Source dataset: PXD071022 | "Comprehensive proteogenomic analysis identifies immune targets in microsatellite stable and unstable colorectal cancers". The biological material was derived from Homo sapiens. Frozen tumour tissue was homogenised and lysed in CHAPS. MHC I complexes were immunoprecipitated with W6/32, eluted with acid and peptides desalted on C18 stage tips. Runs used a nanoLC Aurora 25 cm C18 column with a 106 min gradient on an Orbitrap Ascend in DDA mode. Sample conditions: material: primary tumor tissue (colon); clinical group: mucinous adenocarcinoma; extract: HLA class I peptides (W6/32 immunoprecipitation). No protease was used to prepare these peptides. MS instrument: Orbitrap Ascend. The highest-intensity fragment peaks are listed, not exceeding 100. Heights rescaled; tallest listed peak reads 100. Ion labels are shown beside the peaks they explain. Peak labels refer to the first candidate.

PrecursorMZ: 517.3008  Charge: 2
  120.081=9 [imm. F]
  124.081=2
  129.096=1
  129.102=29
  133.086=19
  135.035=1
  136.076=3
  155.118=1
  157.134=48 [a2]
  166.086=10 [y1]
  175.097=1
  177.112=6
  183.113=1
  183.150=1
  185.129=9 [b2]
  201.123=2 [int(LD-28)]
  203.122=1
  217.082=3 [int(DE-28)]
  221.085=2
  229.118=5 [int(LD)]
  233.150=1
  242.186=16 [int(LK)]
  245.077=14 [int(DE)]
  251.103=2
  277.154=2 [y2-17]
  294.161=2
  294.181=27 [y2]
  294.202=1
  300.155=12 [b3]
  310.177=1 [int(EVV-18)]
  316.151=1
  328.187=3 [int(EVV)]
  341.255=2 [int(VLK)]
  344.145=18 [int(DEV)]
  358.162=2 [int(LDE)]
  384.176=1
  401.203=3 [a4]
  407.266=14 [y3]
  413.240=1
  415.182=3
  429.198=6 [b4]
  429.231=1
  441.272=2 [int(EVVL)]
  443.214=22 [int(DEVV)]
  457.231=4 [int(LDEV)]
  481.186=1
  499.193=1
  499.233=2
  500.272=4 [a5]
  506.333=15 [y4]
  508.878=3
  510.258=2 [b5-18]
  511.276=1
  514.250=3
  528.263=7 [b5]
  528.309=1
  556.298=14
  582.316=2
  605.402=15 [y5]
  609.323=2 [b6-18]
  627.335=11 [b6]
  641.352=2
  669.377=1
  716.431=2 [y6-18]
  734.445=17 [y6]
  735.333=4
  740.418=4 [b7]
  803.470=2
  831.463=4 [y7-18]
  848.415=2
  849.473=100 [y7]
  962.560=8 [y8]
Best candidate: ALDEVVLKF
Confidence in the match: high
Theoretical neutral mass: 1032.5855 Da
Precursor mass error: +1.4 ppm
Intensity explained: 77%
Cleavages seen: 8 of 8
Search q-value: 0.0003
Observed mass: 1032.587 Da
Order not fixed by the main ion series: none